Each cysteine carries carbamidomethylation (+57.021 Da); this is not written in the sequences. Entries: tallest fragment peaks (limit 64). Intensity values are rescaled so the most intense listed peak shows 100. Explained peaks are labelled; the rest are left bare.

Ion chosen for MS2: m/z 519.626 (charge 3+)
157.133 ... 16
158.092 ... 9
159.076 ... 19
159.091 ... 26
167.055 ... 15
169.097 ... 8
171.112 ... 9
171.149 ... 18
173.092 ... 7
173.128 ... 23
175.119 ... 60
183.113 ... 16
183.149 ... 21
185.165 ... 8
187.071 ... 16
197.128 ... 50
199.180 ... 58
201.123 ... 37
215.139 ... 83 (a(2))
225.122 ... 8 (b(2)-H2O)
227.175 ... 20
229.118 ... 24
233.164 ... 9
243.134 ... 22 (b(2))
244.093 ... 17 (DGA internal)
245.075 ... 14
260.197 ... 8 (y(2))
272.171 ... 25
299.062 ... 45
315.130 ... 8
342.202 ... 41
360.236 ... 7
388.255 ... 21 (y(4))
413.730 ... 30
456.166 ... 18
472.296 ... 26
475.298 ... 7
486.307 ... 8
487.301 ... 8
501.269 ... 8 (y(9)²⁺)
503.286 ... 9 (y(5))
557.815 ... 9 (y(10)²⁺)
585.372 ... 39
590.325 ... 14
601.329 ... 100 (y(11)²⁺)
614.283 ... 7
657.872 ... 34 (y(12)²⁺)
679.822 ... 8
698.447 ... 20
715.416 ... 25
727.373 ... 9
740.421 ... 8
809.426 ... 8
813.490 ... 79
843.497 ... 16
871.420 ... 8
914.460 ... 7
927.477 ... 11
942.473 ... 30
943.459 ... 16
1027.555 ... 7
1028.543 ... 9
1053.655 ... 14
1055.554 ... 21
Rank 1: ELISLRDQVDGAIK
ID confidence: very strong
Monoisotopic mass: 1555.8570 Da | Bonds covered: 7 of 13 | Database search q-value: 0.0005 | Source protein: DNA-binding protein, H-NS family (SPO0367, Q5LXF9) | Location: 12-25 | Observed mass: 1555.856 Da | Residues the ladder does not order: E1-L2, R6-V9, G11-A12, I13-K14

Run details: Species in the dataset: Alteromonas macleodii and Ruegeria pomeroyi DSS-3. Sample conditions: strain: DSS-3; material: cells; medium: glucose + acetate. The protease here was trypsin. Spectra from Orbitrap Fusion.